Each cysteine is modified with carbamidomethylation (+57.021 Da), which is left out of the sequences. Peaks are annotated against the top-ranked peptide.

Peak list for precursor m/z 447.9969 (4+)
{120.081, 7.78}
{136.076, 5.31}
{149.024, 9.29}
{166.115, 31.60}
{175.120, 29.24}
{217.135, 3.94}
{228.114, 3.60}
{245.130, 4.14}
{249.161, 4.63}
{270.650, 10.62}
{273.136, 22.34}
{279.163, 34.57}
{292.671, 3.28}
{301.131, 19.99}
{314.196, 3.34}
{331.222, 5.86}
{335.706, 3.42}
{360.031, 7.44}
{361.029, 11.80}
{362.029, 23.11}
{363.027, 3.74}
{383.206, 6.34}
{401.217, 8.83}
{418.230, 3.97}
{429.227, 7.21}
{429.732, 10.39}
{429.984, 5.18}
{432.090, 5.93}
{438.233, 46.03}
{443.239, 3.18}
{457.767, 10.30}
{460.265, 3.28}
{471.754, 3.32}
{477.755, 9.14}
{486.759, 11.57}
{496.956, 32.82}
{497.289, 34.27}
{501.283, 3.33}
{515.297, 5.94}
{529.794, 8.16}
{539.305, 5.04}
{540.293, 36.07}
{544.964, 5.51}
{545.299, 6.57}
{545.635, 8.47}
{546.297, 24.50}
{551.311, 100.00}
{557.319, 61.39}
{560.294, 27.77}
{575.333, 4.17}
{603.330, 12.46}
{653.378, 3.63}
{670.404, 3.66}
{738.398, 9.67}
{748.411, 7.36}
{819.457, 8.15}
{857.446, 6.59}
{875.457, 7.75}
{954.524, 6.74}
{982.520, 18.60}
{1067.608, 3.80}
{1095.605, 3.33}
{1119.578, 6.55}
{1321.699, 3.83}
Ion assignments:
y1: 175.120
y2: 331.222
y2^2: 166.115
y3: 460.265
y4: 557.319
y4^2: 279.163
y5: 670.404
y5^2: 335.706
y7^2: 457.767
y8^2: 501.283
y9^2: 529.794
y10^2: 603.330
y12^3: 496.956
y13^3: 551.311
b2: 301.131
b4^2: 292.671
b7: 875.457
b7^2: 438.233
b8^2: 486.759
b9: 1119.578
b9^2: 560.294
y2-NH3: 314.196
y3-NH3: 443.239
y4-H2O: 539.305
y4-NH3: 540.293
y4-NH3^2: 270.650
y5-NH3: 653.378
b7-H2O: 857.446
b7-H2O^2: 429.227
b8-H2O^2: 477.755
a2: 273.136
internal-PF-CO: 217.135
internal-PF: 245.130
internal-PER: 383.206
immonium F: 120.081
immonium Y: 136.076
y12^3+i: 497.289
Putative IDs:
* HYIR[+14.0157]FGSPFIPERR (prob. 90%)
Modified residues: methylation on R4; Precursor mass error: +0.1 ppm; Intensity explained: 74%; Cleavages seen: 12 of 13; Protein match: Histone-lysine N-methyltransferase SETD5 (SETD5, Q9C0A6); Precursor neutral mass: 1787.958 Da

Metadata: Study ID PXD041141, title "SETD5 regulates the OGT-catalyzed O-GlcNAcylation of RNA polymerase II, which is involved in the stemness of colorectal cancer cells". This sample is of Homo sapiens origin. Anti-FLAG immunoprecipitation of SETD5, SDS-PAGE band excision, in-gel tryptic digestion; nanoLC C18 on an Orbitrap Fusion Lumos with HCD and oxonium-ion-triggered EThcD, data-dependent acquisition. The digestion used trypsin. The fragmentation method was HCD, and the measurements were made on Orbitrap Fusion Lumos.